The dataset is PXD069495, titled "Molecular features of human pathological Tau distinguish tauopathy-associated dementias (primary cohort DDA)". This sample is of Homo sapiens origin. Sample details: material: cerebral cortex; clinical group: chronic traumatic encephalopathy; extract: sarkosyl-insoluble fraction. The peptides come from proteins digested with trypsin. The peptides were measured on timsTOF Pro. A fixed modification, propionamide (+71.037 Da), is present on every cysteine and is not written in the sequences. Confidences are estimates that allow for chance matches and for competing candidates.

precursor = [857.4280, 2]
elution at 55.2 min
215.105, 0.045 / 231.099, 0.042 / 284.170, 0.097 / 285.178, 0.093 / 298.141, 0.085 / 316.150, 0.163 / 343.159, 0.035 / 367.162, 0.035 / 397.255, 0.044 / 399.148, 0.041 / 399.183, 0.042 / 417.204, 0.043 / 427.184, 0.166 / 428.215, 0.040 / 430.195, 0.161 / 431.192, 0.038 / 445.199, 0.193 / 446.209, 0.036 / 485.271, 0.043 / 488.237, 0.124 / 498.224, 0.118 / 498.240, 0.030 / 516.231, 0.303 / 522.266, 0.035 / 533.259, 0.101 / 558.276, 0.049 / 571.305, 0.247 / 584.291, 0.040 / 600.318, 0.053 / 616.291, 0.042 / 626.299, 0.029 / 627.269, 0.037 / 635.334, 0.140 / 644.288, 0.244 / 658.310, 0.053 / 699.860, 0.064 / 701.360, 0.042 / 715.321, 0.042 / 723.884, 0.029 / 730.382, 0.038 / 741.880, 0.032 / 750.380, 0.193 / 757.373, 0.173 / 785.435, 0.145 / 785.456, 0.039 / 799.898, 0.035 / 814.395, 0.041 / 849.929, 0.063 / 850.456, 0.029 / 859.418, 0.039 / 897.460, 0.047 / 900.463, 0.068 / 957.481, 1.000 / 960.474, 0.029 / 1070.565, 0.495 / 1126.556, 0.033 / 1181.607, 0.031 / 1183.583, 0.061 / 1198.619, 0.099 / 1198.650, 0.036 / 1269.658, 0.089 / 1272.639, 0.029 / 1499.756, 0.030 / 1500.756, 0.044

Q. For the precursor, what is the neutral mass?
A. That works out to 1712.841 Da: (m/z − 1.00728) × 2.

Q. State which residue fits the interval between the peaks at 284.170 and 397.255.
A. With a residue mass of 113.084, leucine or isoleucine (L/I) matches the gap of 113.085.

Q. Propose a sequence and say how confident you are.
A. DVTEAQIGDTLCLHK (prob. 99%)

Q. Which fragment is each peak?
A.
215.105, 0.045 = b2 / 231.099, 0.042 = int TE / 284.170, 0.097 = y2 / 285.178, 0.093 = n/a / 298.141, 0.085 = b3-H2O / 316.150, 0.163 = b3 / 343.159, 0.035 = n/a / 367.162, 0.035 = n/a / 397.255, 0.044 = y3 / 399.148, 0.041 = n/a / 399.183, 0.042 = n/a / 417.204, 0.043 = n/a / 427.184, 0.166 = b4-H2O / 428.215, 0.040 = n/a / 430.195, 0.161 = int TEAQ / 431.192, 0.038 = n/a / 445.199, 0.193 = n/a / 446.209, 0.036 = n/a / 485.271, 0.043 = n/a / 488.237, 0.124 = a5 / 498.224, 0.118 = b5-H2O / 498.240, 0.030 = n/a / 516.231, 0.303 = b5 / 522.266, 0.035 = n/a / 533.259, 0.101 = n/a / 558.276, 0.049 = n/a / 571.305, 0.247 = y4 / 584.291, 0.040 = n/a / 600.318, 0.053 = n/a / 616.291, 0.042 = a6 / 626.299, 0.029 = n/a / 627.269, 0.037 = b6-NH3 / 635.334, 0.140 = y11 2+ / 644.288, 0.244 = b6 / 658.310, 0.053 = n/a / 699.860, 0.064 = y12 2+ / 701.360, 0.042 = n/a / 715.321, 0.042 = n/a / 723.884, 0.029 = n/a / 730.382, 0.038 = n/a / 741.880, 0.032 = n/a / 750.380, 0.193 = y13 2+ / 757.373, 0.173 = b7 / 785.435, 0.145 = y6 / 785.456, 0.039 = n/a / 799.898, 0.035 = n/a / 814.395, 0.041 = b8 / 849.929, 0.063 = n/a / 850.456, 0.029 = n/a / 859.418, 0.039 = n/a / 897.460, 0.047 = n/a / 900.463, 0.068 = y7 / 957.481, 1.000 = y8 / 960.474, 0.029 = n/a / 1070.565, 0.495 = y9 / 1126.556, 0.033 = n/a / 1181.607, 0.031 = y10-NH3 / 1183.583, 0.061 = n/a / 1198.619, 0.099 = y10 / 1198.650, 0.036 = n/a / 1269.658, 0.089 = y11 / 1272.639, 0.029 = n/a / 1499.756, 0.030 = y13 / 1500.756, 0.044 = y13 iso1

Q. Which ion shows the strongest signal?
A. It is y8 at m/z 957.481: the last 8 residues (GDTLCLHK), charge 1+.